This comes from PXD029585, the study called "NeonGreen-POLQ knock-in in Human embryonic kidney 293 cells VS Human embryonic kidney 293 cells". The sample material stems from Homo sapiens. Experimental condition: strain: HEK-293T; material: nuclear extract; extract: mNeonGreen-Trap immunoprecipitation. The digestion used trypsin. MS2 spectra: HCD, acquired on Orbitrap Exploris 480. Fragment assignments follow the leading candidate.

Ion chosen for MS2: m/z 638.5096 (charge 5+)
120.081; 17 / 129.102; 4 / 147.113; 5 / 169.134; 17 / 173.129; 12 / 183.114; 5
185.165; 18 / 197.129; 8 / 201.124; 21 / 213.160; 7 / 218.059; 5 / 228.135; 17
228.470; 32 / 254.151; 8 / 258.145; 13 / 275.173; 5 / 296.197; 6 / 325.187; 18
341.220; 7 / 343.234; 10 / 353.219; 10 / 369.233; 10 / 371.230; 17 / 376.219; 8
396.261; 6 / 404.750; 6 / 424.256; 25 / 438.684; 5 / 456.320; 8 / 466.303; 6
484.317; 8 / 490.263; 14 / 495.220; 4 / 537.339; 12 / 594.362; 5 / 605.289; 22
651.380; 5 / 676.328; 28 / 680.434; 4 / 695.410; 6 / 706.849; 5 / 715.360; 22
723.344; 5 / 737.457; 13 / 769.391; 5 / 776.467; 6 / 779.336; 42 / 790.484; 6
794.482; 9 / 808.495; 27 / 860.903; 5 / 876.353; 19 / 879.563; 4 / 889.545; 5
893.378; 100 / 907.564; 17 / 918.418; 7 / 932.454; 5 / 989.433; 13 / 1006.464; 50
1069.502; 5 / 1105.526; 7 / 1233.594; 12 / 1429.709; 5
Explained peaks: a2 = 185.165, imm(F) = 120.081, y2-H2O = 258.145, y14^2+ = 918.418, b2 = 213.160, b3 = 341.220, y8 = 1069.502, y1 = 147.113, y13^2+ = 860.903, y6 = 769.391, y7 = 932.454, y1-H2O = 129.102
Peptide call: IVQAGDKDLDGQLDFEEFVHYLQDHEK (strong, 90%)
Calculated monoisotopic mass: 3187.5098 Da | Precursor error: +0.6 ppm | Share of listed intensity explained: 12% | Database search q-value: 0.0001
Likely also present: ISLGLPVGAVINCADNTGAK/3 at m/z 638.34, with b2 = 201.124, y3 = 275.173, b4 = 371.230, y4 = 376.219, b5 = 484.317, y5 = 490.263, y6 = 605.289, y7 = 676.328, b7 = 680.434, b8 = 737.457, y8 = 779.336, b9 = 808.495, y9 = 893.378, b10 = 907.564, y10 = 1006.464, y13 = 1233.594, y15 = 1429.709